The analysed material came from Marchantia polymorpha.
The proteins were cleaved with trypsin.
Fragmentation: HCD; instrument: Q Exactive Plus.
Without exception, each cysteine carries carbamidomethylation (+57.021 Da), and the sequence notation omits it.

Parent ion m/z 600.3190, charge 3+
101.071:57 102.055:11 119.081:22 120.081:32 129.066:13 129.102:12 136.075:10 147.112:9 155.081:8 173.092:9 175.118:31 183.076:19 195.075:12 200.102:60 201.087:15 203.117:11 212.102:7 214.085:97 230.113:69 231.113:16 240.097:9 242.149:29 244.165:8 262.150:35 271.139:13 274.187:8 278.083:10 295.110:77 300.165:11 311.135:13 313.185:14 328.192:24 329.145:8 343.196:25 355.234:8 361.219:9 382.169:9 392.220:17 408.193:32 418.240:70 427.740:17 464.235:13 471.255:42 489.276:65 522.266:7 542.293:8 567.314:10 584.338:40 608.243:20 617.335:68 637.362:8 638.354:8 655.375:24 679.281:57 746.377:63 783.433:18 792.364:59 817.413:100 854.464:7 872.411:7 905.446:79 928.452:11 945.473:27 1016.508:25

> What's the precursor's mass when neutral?
The value is 1797.935 Da, the product of (m/z − 1.00728) and 3.

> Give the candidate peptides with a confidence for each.
TQLQIAQAQAEQAGSVR
Assignment confidence: 0.99
Other contenders: none

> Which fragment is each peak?
101.071: imm(Q), 102.055: imm(E), 129.066: internal-AG, 173.092: internal-AE-CO, 175.118: y1, 183.076: internal-AE-H2O, 200.102: internal-AQ, 201.087: internal-AE, 212.102: b2-H2O, 230.113: b2, 242.149: internal-QL, 271.139: internal-AQA, 274.187: y2, 300.165: y6-H2O 2+, 311.135: internal-QAE-H2O, 313.185: internal-QIA, 329.145: internal-QAE, 343.196: b3, 355.234: internal-LQI, 361.219: y3, 418.240: y4, 464.235: y9-H2O 2+, 471.255: b4, 489.276: y5, 567.314: b5-NH3, 584.338: b5, 617.335: y6, 637.362: b6-H2O, 638.354: b6-NH3, 655.375: b6, 746.377: y7, 783.433: b7, 817.413: y8, 854.464: b8, 928.452: y9-NH3, 945.473: y9, 1016.508: y10
Looks chimeric with: FM(+15.99)IIACADSR/2 at m/z 600.28, with 262.150: y2, 295.110: b2, 408.193: b3, 608.243: y5, 679.281: y6, 792.364: y7, 905.446: y8